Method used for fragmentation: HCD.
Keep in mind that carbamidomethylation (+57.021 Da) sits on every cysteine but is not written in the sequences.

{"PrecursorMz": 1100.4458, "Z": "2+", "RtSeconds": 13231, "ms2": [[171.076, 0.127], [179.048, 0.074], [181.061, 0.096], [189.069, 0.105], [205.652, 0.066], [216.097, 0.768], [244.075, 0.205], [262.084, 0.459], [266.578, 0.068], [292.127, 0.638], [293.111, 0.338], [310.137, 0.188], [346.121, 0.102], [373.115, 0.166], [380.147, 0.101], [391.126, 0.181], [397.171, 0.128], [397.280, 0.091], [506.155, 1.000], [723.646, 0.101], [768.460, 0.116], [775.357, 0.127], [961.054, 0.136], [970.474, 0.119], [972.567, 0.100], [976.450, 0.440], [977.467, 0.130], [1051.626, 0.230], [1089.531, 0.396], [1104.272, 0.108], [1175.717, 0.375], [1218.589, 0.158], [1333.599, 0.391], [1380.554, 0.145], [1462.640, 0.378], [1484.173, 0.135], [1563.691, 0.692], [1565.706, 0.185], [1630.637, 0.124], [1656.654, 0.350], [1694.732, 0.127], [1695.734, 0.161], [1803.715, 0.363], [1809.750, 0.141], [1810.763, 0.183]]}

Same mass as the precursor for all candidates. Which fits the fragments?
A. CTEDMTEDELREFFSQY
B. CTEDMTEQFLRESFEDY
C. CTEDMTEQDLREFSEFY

The answer is A, CTEDMTEDELREFFSQY. Compare the matched b and y ions: 15 for A, 8 for B and 8 for C.

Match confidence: 99%
Explained peaks:
m/z 216.097: int SQ
m/z 244.075: b2-H2O
m/z 262.084: b2
m/z 292.127: y2-H2O
m/z 293.111: y2-NH3
m/z 310.137: y2
m/z 346.121: int TED
m/z 373.115: b3-H2O
m/z 380.147: y3-NH3
m/z 391.126: b3
m/z 397.171: y3
m/z 506.155: b4
m/z 976.450: y7
m/z 1089.531: y8
m/z 1218.589: y9
m/z 1333.599: y10
m/z 1462.640: y11
m/z 1563.691: y12
m/z 1656.654: b13
m/z 1694.732: y13
m/z 1695.734: y13 M+1
m/z 1803.715: b14
m/z 1809.750: y14
m/z 1810.763: y14 M+1